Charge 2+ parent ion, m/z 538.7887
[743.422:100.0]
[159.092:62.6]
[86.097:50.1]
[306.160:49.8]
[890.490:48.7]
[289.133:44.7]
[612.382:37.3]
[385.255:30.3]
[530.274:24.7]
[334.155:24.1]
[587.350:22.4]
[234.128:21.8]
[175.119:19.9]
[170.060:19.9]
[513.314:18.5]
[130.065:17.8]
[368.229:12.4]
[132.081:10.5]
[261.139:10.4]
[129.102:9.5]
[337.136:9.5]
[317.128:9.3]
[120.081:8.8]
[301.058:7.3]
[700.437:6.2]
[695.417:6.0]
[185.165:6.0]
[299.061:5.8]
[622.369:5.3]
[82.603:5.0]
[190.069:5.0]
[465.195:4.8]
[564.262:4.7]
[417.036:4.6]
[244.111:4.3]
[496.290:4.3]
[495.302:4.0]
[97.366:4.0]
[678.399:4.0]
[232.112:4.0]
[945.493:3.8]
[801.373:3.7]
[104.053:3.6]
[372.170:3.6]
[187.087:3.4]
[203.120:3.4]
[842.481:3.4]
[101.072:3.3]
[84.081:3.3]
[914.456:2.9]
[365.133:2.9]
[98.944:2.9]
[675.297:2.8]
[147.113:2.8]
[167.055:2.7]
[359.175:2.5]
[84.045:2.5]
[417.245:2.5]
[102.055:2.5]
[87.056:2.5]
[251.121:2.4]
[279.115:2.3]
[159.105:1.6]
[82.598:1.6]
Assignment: WFMVQPLR
Probability correct: 99%
PTMs: none
Chemical formula: C52H77N13O10S
Theoretical neutral mass: 1075.5637 Da
Intensity explained: 64%
Cleavages seen: 6 of 7
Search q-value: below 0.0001
Source protein: Aminopeptidase N (Pden_4053, A1B9C5)
Residues: 723-730
Order taken from the database: P6-L7
Assignments: {"84.045": "imm(Q-17)", "86.097": "imm(L/I)", "101.072": "imm(Q)", "104.053": "imm(M)", "120.081": "imm(F)", "159.092": "imm(W)", "175.119": "y1", "251.121": "FM-28 internal", "279.115": "FM internal", "306.160": "a2", "334.155": "b2", "359.175": "MVQ internal", "368.229": "y3-17", "385.255": "y3", "465.195": "b3", "495.302": "y4-18", "496.290": "y4-17", "513.314": "y4", "530.274": "p-17^2", "564.262": "b4", "612.382": "y5", "675.297": "b5-17", "743.422": "y6", "890.490": "y7"}

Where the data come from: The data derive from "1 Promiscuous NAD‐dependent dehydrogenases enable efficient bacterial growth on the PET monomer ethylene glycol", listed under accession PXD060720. The sample under study is from Paracoccus denitrificans SD1. Conditions of this sample: material: cells. Peptides were generated by digestion with trypsin. Fragmentation was carried out by HCD, with Orbitrap Exploris 480 as the instrument.